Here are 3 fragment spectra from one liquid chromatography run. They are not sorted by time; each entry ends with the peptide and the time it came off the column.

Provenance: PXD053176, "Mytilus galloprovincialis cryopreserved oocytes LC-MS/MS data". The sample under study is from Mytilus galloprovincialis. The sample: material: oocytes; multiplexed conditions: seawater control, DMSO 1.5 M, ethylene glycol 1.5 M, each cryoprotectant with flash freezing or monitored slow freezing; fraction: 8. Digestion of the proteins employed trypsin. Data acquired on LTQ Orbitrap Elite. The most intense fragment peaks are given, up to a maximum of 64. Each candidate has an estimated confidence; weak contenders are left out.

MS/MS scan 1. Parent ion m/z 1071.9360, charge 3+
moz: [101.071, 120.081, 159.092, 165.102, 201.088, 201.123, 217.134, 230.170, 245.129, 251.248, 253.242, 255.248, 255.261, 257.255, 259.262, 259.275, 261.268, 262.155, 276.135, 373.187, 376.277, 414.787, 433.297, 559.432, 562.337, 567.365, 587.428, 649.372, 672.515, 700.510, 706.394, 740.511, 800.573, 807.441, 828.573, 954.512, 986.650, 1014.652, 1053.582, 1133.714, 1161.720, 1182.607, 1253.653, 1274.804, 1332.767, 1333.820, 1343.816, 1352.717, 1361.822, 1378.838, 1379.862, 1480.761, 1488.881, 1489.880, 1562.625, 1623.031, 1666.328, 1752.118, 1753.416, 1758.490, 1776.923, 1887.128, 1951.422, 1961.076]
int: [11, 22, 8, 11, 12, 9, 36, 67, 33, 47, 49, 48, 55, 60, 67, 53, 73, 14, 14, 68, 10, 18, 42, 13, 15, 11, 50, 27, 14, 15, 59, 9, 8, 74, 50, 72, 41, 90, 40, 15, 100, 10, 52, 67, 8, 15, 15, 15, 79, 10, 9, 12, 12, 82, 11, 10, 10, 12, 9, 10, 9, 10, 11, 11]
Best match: [+229.1629]-K[+229.1629]IQWFLSQPFQVAEVFTGSEGK[+229.1629]
Conf.: 99%
Explained peaks: y1 = 376.28; y2 = 433.30; y3 = 562.34; y4 = 649.37; y5 = 706.39; y6 = 807.44; y7 = 954.51; y8 = 1053.58; y9 = 1182.61; y10 = 1253.65; y11 = 1352.72; y12 = 1480.76; b1 = 587.43; b2 = 700.51; b3 = 828.57; b3^2 = 414.79; b4 = 1014.65; b5 = 1161.72; b6 = 1274.80; b7 = 1361.82; b8 = 1489.88; b7-H2O = 1343.82; a1 = 559.43; a2 = 672.52; a3 = 800.57; a4 = 986.65; internal-AE = 201.09; internal-LS = 201.12; internal-PF-CO = 217.13; internal-PF = 245.13; internal-FQ = 276.14; internal-QPF = 373.19; imm. Q = 101.07; imm. F = 120.08; imm. W = 159.09; cleaved tag = 230.17
Retention time: 198.6 min

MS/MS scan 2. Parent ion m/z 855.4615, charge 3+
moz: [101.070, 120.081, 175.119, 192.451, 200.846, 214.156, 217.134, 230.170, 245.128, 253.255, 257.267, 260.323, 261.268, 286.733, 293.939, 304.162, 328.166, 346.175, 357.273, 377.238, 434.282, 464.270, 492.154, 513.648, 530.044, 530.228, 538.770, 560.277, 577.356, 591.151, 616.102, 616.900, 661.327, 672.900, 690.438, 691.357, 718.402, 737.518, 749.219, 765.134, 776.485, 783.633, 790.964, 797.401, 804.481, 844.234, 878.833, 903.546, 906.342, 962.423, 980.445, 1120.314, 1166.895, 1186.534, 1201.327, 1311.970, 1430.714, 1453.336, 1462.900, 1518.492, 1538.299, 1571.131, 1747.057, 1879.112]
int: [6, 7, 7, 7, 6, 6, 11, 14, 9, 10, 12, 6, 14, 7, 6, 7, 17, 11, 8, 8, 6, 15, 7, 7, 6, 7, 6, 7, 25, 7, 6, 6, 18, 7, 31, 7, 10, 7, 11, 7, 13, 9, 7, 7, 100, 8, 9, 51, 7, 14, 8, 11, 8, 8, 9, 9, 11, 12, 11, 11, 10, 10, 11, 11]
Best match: [+229.1629]-FSLLNVPFTLQIWDTAGQER
Conf.: 99%
Explained peaks: y1 = 175.12; y2 = 304.16; y5 = 560.28; y6 = 661.33; y8 = 962.42; b1 = 377.24; b2 = 464.27; b3 = 577.36; b4 = 690.44; b5 = 804.48; b6 = 903.55; y10-NH3 = 1186.53; a5 = 776.49; internal-PF-CO = 217.13; internal-PF = 245.13; internal-PFT-H2O = 328.17; internal-PFT = 346.18; imm. Q = 101.07; imm. F = 120.08; cleaved tag = 230.17
Retention time: 221.4 min

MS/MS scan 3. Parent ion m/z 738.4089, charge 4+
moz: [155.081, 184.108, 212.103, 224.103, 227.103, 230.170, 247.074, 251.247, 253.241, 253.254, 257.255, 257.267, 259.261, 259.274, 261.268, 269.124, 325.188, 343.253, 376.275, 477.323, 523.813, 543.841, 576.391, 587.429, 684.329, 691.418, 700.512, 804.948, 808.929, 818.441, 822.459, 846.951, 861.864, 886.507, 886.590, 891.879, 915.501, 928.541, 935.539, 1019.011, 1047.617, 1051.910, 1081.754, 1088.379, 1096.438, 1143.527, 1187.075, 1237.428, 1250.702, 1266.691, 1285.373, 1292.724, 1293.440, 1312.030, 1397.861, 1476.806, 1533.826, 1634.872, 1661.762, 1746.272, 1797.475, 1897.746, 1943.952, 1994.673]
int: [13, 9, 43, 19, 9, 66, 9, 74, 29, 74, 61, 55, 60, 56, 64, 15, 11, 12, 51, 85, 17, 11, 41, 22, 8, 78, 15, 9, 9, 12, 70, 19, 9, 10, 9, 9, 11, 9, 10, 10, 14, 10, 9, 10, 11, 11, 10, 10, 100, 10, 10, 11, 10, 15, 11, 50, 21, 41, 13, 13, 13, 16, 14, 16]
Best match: [+229.1629]-K[+229.1629]IWC[+57.0215]FGPEGTGPNLLMDVTK[+229.1629]
Conf.: 99%
Explained peaks: y1 = 376.28; y2 = 477.32; y3 = 576.39; y4 = 691.42; y5 = 822.46; y6 = 935.54; b1 = 587.43; b2 = 700.51; b3 = 886.59; b4^2 = 523.81; b6 = 1250.70; b8 = 1476.81; b9 = 1533.83; b10 = 1634.87; b10-H2O^2 = 808.93; internal-GPN = 269.12; internal-PNL = 325.19; cleaved tag = 230.17
Retention time: 167.4 min